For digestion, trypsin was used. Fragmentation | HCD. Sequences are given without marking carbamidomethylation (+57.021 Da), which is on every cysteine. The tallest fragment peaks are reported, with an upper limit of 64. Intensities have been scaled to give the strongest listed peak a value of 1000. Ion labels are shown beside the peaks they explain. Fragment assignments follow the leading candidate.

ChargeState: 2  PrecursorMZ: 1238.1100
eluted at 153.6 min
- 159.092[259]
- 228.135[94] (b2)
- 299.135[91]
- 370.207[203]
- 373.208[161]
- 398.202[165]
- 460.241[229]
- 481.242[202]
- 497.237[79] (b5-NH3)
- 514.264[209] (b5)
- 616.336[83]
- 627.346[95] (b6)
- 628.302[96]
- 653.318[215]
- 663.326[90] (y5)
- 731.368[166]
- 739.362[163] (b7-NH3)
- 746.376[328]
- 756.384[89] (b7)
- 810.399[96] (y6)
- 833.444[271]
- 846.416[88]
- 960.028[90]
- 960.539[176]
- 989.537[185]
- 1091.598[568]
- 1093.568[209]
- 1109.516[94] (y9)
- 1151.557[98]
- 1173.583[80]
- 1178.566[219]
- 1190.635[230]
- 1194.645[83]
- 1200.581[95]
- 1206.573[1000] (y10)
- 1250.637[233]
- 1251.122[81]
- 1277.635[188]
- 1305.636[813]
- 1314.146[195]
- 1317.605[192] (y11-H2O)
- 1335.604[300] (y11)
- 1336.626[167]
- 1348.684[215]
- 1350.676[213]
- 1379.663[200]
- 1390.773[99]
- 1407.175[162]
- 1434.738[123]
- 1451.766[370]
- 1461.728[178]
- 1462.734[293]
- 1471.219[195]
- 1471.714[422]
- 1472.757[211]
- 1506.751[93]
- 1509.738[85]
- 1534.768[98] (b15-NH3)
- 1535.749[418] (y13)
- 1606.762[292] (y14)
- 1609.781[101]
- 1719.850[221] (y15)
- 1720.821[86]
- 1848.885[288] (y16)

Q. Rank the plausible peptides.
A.
* LNATNIELATVQ(deam)PGQNFHMFTK: 0.90

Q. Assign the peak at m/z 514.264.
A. m/z: 514.264 | Ion: b5 | Description: the first 5 residues (LNATN), charge 1+

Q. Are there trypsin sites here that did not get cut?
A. It has none.